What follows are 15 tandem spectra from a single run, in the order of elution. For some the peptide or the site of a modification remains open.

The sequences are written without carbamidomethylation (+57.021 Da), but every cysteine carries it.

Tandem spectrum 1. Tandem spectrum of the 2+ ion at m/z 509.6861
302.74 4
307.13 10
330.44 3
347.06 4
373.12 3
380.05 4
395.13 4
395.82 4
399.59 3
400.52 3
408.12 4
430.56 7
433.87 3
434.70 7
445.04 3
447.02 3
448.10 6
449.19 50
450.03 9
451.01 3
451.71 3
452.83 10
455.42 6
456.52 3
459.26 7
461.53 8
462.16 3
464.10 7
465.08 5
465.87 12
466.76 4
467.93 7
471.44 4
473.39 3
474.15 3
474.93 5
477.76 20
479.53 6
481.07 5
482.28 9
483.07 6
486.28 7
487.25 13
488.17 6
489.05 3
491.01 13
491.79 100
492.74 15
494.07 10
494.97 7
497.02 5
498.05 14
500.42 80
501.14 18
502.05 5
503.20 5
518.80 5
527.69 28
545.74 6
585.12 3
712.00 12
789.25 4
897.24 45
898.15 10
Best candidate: TGAGM[Oxidation]M[Dioxidation]DCK [doubtful]
Labelled peaks: 307.13 [y2]; 500.42 [precursor-H2O^2+]; 585.12 [y4]; 712.00 [b7]; 789.25 [y6]

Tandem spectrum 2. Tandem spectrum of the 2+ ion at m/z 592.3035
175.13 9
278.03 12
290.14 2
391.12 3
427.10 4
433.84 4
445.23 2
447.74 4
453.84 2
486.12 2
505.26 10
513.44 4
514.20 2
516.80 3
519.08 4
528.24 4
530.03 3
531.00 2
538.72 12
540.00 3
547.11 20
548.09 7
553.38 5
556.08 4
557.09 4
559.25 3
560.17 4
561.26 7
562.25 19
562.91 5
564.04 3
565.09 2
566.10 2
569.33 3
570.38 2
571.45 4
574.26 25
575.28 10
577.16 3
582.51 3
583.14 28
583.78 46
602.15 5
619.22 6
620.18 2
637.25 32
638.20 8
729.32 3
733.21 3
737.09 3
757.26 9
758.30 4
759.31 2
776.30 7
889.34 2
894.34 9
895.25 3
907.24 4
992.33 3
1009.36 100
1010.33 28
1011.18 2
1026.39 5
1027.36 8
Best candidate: M[Dioxidation]NIRPLHDR [fairly confident]
Labelled peaks: 175.13 [y1]; 278.03 [b2]; 290.14 [y2]; 391.12 [b3]; 427.10 [y3]; 505.26 [b8^2+]; 547.11 [b4]; 548.09 [b4 M+1]; 583.14 [precursor-H2O^2+]; 619.22 [y5-H2O]; 637.25 [y5]; 638.20 [y5 M+1]; 729.32 [a6]; 757.26 [b6]; 758.30 [b6 M+1]; 776.30 [y6-NH3]; 894.34 [b7]; 895.25 [b7 M+1]; 992.33 [b8-NH3]; 1009.36 [b8]; 1010.33 [b8 M+1]

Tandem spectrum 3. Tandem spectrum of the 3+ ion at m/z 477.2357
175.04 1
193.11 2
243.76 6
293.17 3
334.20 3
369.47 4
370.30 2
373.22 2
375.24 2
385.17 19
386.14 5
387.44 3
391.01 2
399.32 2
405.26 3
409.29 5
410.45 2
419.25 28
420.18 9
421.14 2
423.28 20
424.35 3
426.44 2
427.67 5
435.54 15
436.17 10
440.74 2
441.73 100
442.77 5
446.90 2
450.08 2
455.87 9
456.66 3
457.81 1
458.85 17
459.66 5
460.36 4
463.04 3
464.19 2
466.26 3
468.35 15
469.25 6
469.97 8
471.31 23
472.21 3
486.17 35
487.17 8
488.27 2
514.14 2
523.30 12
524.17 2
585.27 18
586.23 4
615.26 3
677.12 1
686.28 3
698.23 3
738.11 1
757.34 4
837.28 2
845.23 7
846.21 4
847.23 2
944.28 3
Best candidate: M[Oxidation]LAH[Oxidation]CEAVTPIR [doubtful]
Labelled peaks: 385.17 [y3]; 386.14 [y3 M+1]; 423.28 [b7^2+]; 468.35 [y4-H2O]; 471.31 [precursor-H2O^3+]; 486.17 [y4]; 487.17 [y4 M+1]; 523.30 [b9^2+]; 585.27 [y5 or y10^2+]; 845.23 [b7]; 846.21 [b7 M+1]; 944.28 [b8]

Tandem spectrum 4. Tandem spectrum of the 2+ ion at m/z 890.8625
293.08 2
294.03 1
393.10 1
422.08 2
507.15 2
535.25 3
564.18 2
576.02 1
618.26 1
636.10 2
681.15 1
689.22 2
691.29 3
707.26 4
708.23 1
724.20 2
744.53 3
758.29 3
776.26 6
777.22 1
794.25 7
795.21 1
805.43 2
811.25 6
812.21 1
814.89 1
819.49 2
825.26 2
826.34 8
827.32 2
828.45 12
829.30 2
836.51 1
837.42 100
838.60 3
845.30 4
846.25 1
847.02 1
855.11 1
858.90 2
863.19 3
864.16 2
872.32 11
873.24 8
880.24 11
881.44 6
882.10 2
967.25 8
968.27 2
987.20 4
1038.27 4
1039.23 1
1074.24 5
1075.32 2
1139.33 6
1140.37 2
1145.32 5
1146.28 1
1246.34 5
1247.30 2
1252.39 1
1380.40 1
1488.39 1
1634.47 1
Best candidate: YEEITASCSCGNVM[Dioxidation]K [leaning]
Labelled peaks: 422.08 [b3]; 507.15 [a4]; 535.25 [b4]; 564.18 [y10-H2O^2+]; 636.10 [b5]; 689.22 [b6-H2O]; 707.26 [b6]; 708.23 [b6 M+1]; 776.26 [b7-H2O]; 794.25 [b7]; 795.21 [b7 M+1]; 987.20 [y8]; 1074.24 [y9]; 1075.32 [y9 M+1]; 1145.32 [y10]; 1146.28 [y10 M+1]; 1246.34 [y11]; 1247.30 [y11 M+1]; 1634.47 [b14]

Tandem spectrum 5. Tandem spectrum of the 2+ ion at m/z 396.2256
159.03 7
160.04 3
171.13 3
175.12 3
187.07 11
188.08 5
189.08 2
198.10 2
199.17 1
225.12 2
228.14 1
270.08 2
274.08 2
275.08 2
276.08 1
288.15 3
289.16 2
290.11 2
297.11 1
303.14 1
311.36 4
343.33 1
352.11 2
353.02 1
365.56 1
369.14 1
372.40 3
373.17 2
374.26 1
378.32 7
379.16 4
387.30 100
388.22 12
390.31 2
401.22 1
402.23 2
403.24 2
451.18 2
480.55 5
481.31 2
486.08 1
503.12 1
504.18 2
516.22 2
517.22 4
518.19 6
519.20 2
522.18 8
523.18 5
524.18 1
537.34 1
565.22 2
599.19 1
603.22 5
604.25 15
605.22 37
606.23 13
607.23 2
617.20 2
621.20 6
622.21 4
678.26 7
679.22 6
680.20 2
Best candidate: IGVAM[Dioxidation]LR [fairly confident]
Labelled peaks: 171.13 [b2]; 175.12 [y1]; 288.15 [y2]; 387.30 [precursor-H2O^2+]; 451.18 [y3]; 522.18 [y4]; 603.22 [y5-H2O]; 604.25 [y5-NH3]; 617.20 [b6]; 621.20 [y5]; 678.26 [y6]

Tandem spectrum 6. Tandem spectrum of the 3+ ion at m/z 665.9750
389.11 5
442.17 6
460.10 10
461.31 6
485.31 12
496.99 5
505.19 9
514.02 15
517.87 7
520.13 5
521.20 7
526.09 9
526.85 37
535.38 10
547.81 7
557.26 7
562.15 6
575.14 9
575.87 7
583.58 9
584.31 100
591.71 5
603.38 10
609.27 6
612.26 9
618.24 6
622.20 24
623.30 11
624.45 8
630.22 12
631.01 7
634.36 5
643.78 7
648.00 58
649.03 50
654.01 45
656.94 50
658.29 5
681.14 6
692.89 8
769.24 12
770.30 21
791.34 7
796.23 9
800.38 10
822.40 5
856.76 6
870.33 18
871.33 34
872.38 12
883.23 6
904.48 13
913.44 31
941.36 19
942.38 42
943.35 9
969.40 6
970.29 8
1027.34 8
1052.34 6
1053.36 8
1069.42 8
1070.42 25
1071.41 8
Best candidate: VALLSHSNFGSSDCP[Oxidation]SSSK [leaning]
Labelled peaks: 485.31 [b9^2+]; 514.02 [b10^2+ or y10^2+]; 521.20 [y5]; 557.26 [b11^2+]; 658.29 [b13^2+]; 681.14 [y6]; 796.23 [y7]; 800.38 [y15^2+]; 822.40 [b8]; 883.23 [y8]; 904.48 [y17-H2O^2+]; 913.44 [y17^2+]; 969.40 [b9]; 970.29 [y9]; 1027.34 [y10]

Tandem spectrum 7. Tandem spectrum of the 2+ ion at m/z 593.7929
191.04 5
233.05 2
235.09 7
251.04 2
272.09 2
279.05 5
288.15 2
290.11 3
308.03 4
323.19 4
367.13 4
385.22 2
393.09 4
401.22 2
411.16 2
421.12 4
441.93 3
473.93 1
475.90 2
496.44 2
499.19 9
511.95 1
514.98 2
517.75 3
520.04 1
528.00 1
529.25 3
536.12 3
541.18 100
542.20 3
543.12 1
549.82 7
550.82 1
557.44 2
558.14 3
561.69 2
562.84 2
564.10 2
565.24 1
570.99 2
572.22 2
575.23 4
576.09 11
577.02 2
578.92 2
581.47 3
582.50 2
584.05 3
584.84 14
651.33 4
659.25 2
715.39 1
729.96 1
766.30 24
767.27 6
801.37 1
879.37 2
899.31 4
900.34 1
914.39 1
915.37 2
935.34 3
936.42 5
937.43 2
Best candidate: M[Dioxidation]SGIDSYLLR [fairly confident]
Labelled peaks: 288.15 [y2]; 290.11 [b3-H2O]; 308.03 [b3]; 393.09 [a4]; 401.22 [y3]; 421.12 [b4]; 536.12 [b5]; 584.84 [precursor-H2O^2+]; 651.33 [y5]; 766.30 [y6]; 767.27 [y6 M+1]; 879.37 [y7]; 899.31 [b8]; 900.34 [b8 M+1]; 936.42 [y8]; 937.43 [y8 M+1]

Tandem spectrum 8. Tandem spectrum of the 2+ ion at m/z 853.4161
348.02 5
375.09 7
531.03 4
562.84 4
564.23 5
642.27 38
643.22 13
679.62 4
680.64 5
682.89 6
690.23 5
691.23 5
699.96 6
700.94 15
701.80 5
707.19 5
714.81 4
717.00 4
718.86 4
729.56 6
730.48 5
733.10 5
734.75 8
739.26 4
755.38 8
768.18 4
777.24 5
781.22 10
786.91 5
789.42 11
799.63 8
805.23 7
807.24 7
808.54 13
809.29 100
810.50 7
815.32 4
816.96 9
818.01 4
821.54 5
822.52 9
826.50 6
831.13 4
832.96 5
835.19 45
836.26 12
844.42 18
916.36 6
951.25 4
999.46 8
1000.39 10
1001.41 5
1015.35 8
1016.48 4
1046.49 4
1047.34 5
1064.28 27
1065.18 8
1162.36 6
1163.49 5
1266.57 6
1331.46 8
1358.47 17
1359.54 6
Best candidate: DPLNSM[Dioxidation]M[Oxidation]NIPAVLSR [tentative]
Labelled peaks: 375.09 [y3]; 642.27 [y6]; 643.22 [y6 M+1]; 690.23 [b6]; 755.38 [y7]; 844.42 [precursor-H2O^2+]; 951.25 [b8]; 999.46 [y9-NH3]; 1047.34 [b9-NH3]; 1064.28 [b9]; 1065.18 [b9 M+1]; 1162.36 [y10-NH3]; 1163.49 [y10-NH3 M+1]; 1266.57 [y11]; 1331.46 [b12]

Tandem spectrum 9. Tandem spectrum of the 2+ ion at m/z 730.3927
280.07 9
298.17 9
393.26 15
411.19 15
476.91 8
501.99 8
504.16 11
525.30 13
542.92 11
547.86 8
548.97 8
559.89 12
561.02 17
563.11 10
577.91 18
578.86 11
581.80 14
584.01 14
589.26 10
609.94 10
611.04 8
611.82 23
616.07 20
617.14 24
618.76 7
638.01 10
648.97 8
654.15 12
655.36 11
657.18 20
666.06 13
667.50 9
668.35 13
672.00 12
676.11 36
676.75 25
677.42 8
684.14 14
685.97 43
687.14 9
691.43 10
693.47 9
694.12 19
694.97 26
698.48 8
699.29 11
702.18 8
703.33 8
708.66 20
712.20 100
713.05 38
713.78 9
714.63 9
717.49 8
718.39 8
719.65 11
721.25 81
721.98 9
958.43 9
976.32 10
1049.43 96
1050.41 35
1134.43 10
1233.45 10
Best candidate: IIVSAW[Oxidation]NVGELDK [doubtful]
Labelled peaks: 298.17 [a3]; 504.16 [y4]; 668.35 [b6-H2O]; 721.25 [precursor-H2O^2+]; 958.43 [y8-H2O]; 976.32 [y8]; 1134.43 [y10]; 1233.45 [y11]

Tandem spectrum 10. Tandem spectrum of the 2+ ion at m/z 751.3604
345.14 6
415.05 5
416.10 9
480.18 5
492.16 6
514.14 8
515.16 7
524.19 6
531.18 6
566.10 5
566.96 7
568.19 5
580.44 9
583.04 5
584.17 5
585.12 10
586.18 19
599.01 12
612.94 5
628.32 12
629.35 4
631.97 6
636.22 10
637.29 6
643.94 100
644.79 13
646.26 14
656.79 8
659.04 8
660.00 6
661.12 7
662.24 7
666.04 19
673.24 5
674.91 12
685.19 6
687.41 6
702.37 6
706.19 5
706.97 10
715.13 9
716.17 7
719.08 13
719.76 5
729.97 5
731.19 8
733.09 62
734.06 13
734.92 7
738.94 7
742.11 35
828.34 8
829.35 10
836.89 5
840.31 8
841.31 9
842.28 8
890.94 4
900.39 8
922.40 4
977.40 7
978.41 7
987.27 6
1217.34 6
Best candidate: VALDDFGM[Oxidation]GYAGLR selected as M+1 [tentative]
Labelled peaks: 345.14 [y3]; 416.10 [y4]; 514.14 [b5]; 636.22 [y6]; 656.79 [y12-H2O^2+]; 661.12 [b6]; 666.04 [y12^2+]; 742.11 [precursor-H2O^2+]; 840.31 [y8]; 922.40 [b9]; 987.27 [y9]; 1217.34 [y11]

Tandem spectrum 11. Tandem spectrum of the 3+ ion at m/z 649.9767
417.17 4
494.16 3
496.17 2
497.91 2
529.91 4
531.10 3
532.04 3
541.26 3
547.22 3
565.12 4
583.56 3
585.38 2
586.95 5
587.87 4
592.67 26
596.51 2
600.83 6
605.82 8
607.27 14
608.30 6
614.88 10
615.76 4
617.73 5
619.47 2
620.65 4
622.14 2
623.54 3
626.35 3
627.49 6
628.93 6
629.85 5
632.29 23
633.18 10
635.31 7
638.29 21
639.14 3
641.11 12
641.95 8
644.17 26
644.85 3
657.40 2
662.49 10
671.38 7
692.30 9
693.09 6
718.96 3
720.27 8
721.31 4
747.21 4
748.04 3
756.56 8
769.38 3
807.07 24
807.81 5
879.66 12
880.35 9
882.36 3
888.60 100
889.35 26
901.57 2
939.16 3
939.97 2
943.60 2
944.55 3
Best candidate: ATYTQTH[Oxidation]M[Oxidation]DFIIEAFK [leaning]
Labelled peaks: 494.16 [y4]; 592.67 [y14^3+]; 605.82 [b10-H2O^2+]; 607.27 [y5]; 608.30 [y5 M+1]; 614.88 [b10^2+]; 638.29 [a6]; 644.17 [precursor-H2O^3+]; 662.49 [b11-H2O^2+]; 692.30 [y11^2+]; 807.07 [y13^2+]; 879.66 [y14-H2O^2+]; 888.60 [y14^2+]

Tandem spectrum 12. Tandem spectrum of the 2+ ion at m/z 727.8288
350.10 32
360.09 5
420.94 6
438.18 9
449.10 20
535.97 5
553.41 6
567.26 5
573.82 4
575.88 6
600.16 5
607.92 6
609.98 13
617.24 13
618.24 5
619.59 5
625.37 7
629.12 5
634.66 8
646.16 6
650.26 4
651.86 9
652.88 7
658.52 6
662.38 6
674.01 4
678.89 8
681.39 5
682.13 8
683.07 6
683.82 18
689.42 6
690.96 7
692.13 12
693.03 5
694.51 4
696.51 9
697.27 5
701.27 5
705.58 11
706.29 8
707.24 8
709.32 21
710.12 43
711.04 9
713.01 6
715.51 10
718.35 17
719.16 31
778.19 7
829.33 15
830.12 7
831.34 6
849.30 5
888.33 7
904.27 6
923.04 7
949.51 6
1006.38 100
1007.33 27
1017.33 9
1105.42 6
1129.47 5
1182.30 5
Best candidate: DAM[Dioxidation]VPMGGLLCMK [fairly confident]
Labelled peaks: 350.10 [b3]; 438.18 [y3]; 449.10 [b4]; 719.16 [precursor-H2O^2+]; 778.19 [y7]; 904.27 [b9]; 1006.38 [y9]; 1007.33 [y9 M+1]; 1017.33 [b10]; 1105.42 [y10]

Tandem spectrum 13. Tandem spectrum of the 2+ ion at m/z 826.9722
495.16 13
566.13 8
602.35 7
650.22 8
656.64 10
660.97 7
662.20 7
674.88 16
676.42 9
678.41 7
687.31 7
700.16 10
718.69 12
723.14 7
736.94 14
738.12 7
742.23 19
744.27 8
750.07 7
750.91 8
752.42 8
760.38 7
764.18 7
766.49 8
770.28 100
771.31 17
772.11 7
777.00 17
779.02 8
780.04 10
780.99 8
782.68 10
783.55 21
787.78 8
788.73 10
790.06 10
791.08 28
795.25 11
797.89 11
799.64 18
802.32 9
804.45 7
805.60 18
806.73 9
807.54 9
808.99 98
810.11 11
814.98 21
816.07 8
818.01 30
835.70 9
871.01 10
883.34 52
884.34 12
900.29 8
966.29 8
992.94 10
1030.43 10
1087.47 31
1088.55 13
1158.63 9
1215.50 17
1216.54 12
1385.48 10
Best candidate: [Delta:H(2)C(2)]-IQGIGAGFIPANLDLK [fairly confident]
Labelled peaks: 495.16 [b5]; 566.13 [b6]; 602.35 [y5]; 770.28 [y7 or b8]; 818.01 [precursor-H2O^2+]; 883.34 [y8]; 884.34 [y8 M+1]; 1030.43 [y9]; 1087.47 [y10]; 1088.55 [y10 M+1]; 1158.63 [y11]; 1215.50 [y12]; 1216.54 [y12 M+1]

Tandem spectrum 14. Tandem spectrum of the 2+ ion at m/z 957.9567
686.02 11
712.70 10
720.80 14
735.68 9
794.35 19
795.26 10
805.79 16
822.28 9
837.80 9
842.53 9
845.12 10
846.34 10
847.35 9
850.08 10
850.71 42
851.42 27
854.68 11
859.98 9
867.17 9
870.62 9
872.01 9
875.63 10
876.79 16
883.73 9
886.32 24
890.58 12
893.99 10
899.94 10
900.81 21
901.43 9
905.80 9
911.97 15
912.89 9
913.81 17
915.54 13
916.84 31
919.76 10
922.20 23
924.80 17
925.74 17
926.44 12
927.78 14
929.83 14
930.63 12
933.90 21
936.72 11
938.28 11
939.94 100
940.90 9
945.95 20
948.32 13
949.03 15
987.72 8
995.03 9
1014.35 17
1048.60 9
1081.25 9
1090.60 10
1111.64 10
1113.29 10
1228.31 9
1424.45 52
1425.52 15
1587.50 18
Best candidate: TIIM[Dioxidation]PVDVFEM[Oxidation]ELSDK [tentative]
Labelled peaks: 712.70 [y12^2+]; 794.35 [y13^2+]; 850.71 [y14^2+]; 867.17 [y7]; 901.43 [b8]; 949.03 [precursor-H2O^2+]; 1014.35 [y8]; 1113.29 [y9]; 1228.31 [y10]; 1424.45 [y12]; 1425.52 [y12 M+1]; 1587.50 [y13]

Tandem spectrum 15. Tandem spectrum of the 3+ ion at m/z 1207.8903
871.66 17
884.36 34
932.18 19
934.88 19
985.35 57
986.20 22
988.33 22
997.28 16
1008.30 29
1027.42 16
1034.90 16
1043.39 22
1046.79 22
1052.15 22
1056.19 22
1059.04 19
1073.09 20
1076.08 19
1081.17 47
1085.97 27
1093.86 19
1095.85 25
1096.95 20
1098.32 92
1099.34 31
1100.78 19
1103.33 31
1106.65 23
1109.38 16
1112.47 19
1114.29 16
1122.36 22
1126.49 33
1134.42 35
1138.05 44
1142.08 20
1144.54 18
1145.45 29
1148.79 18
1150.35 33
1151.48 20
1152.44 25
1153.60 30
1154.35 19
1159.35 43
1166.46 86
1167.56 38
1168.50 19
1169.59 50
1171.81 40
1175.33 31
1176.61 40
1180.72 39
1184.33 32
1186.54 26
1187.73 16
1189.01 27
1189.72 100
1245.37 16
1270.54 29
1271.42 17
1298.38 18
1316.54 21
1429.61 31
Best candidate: unidentified

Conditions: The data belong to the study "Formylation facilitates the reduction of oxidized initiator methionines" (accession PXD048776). organism=Escherichia coli. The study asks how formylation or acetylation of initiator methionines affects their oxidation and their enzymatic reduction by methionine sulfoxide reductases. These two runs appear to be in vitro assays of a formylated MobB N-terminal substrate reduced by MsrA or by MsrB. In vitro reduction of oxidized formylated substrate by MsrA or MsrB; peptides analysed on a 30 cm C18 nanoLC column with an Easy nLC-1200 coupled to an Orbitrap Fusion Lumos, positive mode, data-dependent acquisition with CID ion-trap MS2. Sample details: method: C18 nanoLC, Orbitrap Fusion Lumos, positive mode, DDA CID. The enzyme used for digestion was trypsin. The experiment used CID for fragmentation. Fragment masses are of low resolution, good to about 0.5 m/z.